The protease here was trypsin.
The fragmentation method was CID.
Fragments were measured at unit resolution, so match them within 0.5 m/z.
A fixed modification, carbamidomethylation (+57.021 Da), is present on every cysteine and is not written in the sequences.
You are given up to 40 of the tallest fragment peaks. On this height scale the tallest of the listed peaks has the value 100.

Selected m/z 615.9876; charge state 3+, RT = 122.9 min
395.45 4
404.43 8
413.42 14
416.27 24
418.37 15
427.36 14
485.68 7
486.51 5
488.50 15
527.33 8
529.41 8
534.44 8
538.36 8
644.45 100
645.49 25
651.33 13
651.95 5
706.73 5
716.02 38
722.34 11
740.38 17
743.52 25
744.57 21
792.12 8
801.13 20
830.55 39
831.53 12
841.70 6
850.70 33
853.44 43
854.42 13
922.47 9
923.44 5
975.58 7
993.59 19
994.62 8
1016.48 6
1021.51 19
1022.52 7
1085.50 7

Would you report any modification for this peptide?
Yes. On the peptide: oxidation on M1.

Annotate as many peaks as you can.
644.45 y6; 743.52 y7 +V; 830.55 y8 +S; 993.59 y9 +Y; 740.38 b6; 853.44 b7 +I; 427.36 b7^2; 1016.48 b8 +Y; 651.33 b11^2 +SVV; 716.02 b12^2 +E; 801.13 b14^2 +GL; 850.70 b15^2 +V; 527.33 y5-H2O; 975.58 y9-H2O; 488.50 y9-H2O^2; 722.34 b6-H2O; 1085.50 b9-H2O; 792.12 b14-H2O^2; 645.49 y6+i; 831.53 y8+i; 854.42 b7+i; 994.62 y9+i

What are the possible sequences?
M(ox)GRDYTIYSVVEGLVK
ID confidence: 99%
Runners-up: none in contention

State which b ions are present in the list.
b6, b7, b8, b11, b12, b14 and b15.

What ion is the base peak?
The ion y6 accounts for m/z 644.45: the last 6 residues (VEGLVK), charge 1+.

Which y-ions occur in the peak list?
y6, y7, y8 and y9.

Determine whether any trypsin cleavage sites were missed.
Uncut after R3; total 1.